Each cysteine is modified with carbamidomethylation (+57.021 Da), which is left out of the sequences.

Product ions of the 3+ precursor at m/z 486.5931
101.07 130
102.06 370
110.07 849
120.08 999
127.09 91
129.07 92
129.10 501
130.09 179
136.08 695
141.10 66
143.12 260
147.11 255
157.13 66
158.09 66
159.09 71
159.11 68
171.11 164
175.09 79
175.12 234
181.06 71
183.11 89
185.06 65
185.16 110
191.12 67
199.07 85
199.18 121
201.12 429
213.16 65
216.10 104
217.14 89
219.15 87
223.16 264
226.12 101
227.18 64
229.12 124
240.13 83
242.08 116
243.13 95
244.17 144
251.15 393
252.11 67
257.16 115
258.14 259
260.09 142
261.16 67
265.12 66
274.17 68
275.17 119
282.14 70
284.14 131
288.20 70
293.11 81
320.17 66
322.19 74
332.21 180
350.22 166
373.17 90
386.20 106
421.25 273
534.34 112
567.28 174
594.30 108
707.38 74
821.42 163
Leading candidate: HLVALEDIYEQK (0.99)
Modifications: none; Calculated monoisotopic mass: 1456.7562 Da; Precursor error: +0.9 ppm; Share of listed intensity explained: 49%; Bond coverage: 7 of 11; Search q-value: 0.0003; Observed mass: 1456.757 Da; Order not shown by the fragments: H1-L2, E6-I8, Y9-E10
Labelled peaks: 101.07 = Imm-Q; 102.06 = Imm-E; 110.07 = Imm-H; 129.10 = y1-H2O; 130.09 = y1-NH3; 136.08 = Imm-Y; 147.11 = y1; 223.16 = a2; 251.15 = b2; 257.16 = y2-H2O; 258.14 = y2-NH3; 275.17 = y2; 284.14 = y4^2; 332.21 = b3-H2O; 350.22 = b3; 386.20 = y3-H2O; 421.25 = b4; 534.34 = b5; 567.28 = y4

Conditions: The protease here was trypsin. The data were collected using HCD fragmentation.